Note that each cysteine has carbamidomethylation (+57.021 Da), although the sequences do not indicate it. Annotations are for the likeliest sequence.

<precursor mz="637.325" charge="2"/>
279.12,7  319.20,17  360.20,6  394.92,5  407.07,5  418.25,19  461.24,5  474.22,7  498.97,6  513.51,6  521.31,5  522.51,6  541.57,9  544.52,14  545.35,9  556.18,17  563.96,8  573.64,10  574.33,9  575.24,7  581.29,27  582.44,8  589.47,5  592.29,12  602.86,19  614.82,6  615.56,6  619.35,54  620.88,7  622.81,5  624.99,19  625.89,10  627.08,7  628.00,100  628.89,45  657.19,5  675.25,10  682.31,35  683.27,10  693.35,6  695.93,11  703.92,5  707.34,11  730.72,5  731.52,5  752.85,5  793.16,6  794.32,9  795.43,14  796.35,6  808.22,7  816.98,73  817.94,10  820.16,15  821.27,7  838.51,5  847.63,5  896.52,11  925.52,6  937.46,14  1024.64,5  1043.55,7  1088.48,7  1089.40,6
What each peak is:
319.20	y3
418.25	y4
581.29	y5
682.31	y6
795.43	y7
896.52	y8
1043.55	y9
592.29	b5
693.35	b6
360.20	b3-H2O
461.24	b4-H2O
574.33	b5-H2O
675.25	b6-H2O
838.51	b7-H2O
937.46	b8-H2O
1024.64	b9-H2O
628.00	prec-H2O++
582.44	y5 iso1
683.27	y6 iso1
796.35	y7 iso1
Ranked matches:
* ETFTLTYVSGR | 99%
Formula: C57H88N14O19; Share of listed intensity explained: 40%; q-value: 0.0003; Protein: Acetyl-CoA carboxylase (KP509_39G027900, A0A8T2Q013); Taxon: Ceratopteris richardii

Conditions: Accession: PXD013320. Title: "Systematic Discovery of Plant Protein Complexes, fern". Taxonomy: Ceratopteris richardii. Sample details: run type: fraction series; material: frond extract; extract: native extract, size exclusion chromatography. Proteolysis: trypsin. Recorded on Orbitrap Fusion. Fragment tolerance: 0.5 m/z.